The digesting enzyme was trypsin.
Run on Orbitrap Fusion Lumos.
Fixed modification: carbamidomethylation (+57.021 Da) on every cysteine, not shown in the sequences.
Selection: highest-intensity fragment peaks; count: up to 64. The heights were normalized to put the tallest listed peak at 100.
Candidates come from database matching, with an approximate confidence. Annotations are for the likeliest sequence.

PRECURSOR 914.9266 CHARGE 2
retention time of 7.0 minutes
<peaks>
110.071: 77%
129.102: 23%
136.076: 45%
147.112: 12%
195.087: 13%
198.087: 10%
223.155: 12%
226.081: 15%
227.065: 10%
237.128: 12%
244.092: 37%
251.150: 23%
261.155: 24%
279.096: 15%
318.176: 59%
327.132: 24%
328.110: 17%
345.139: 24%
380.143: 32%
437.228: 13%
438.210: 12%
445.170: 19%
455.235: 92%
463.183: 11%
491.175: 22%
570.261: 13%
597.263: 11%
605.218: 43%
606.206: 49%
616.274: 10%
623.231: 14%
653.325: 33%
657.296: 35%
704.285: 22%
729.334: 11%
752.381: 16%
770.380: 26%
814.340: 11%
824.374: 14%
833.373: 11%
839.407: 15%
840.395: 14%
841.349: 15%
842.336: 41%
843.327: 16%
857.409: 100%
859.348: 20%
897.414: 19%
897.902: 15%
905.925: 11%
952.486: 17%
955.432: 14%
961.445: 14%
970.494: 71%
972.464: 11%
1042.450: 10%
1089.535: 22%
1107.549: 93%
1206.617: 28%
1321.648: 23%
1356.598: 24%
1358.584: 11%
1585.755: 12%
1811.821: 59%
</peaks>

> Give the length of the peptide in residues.
Length: 16 residues.

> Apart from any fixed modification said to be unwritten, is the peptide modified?
The answer is no.

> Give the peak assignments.
110.071 imm. H; 129.102 y1-H2O+; 136.076 imm. Y; 147.112 y1+; 195.087 internal-HG; 223.155 internal-HL-CO; 226.081 b2-H2O+; 227.065 b2-NH3+; 244.092 b2+; 251.150 internal-HL; 261.155 y2+; 279.096 internal-YD; 318.176 y3+; 327.132 b3-H2O+; 328.110 b3-NH3+; 345.139 b3+; 380.143 internal-DTY; 437.228 y4-H2O+; 438.210 y4-NH3+; 455.235 y4+; 491.175 b4-NH3+; 570.261 y5+; 605.218 b5-H2O+; 606.206 b5-NH3+; 623.231 b5+; 657.296 y6+; 704.285 b6-H2O+; 770.380 y7+; 841.349 b7-H2O+; 842.336 b7-NH3+; 857.409 y8+; 859.348 b7+; 905.925 parent-H2O++; 952.486 y9-H2O+; 970.494 y9+; 1042.450 b9-NH3+; 1089.535 y10-H2O+; 1107.549 y10+; 1206.617 y11+; 1321.648 y12+; 1356.598 b12-H2O+; 1585.755 y14+

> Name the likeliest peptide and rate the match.
QDTYDVHLSLSDHGNK
Confidence: near certain, 99%
Next best: nothing close

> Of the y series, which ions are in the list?
y1, y2, y3, y4, y5, y6, y7, y8, y9, y10, y11, y12 and y14.

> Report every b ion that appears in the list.
b2, b3, b5 and b7.

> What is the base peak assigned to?
The ion at m/z 857.409 is y8+, corresponding to the last 8 residues (SLSDHGNK), charge 1+.